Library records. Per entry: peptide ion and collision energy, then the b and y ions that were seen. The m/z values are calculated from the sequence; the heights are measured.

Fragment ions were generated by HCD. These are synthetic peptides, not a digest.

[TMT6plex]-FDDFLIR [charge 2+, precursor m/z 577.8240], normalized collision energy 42
175.119 829 <y1>
288.203 80 <y2>
377.239 70 <b1>
401.287 40 <y3>
492.266 210 <b2>
548.355 519 <y4>
607.292 999 <b3>
663.382 200 <y5>
754.361 460 <b4>
778.409 50 <y6>
867.445 170 <b5>

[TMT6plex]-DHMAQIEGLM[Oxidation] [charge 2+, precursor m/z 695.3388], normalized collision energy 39
166.053 999 <y1>
279.137 150 <y2>
336.159 20 <y3>
345.197 440 <b1>
406.700 440 <b5++>
463.242 30 <b6++>
482.256 899 <b2>
527.763 20 <b7++>
613.297 460 <b3>
684.334 500 <b4>
812.392 330 <b5>
925.476 20 <b6>
1054.519 20 <b7>
1111.540 20 <b8>

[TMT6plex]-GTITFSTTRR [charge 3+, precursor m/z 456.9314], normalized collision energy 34
166.114 40 <y2++>
175.119 979 <y1>
216.638 70 <y3++>
267.161 130 <y4++>
287.192 60 <b1>
310.677 260 <y5++>
331.220 40 <y2>
384.212 260 <y6++>
388.239 649 <b2>
432.268 120 <y3>
434.735 170 <y7++>
491.277 110 <y8++>
501.323 999 <b3>
533.315 140 <y4>
541.801 70 <y9++>
597.838 420 <b9++>
602.371 809 <b4>
620.347 220 <y5>
749.440 130 <b5>
767.416 60 <y6>
836.472 40 <b6>
868.464 30 <y7>
937.519 10 <b7>
1038.567 10 <b8>

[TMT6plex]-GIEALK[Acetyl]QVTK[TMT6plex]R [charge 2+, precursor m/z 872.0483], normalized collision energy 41
175.119 519 <y1>
287.192 999 <b1>
400.276 430 <b2>
529.318 939 <b3>
532.377 130 <y2>
572.374 160 <y7++>
600.355 699 <b4>
633.424 110 <y3>
713.440 420 <b5>
732.493 80 <y4>
860.552 70 <y5>
883.545 300 <b6>
1011.604 220 <b7>
1030.657 110 <y6>
1110.672 70 <b8>
1143.741 70 <y7>
1211.720 40 <b9>
1214.778 130 <y8>
1343.821 80 <y9>
1456.905 30 <y10>
1568.978 100 <b10>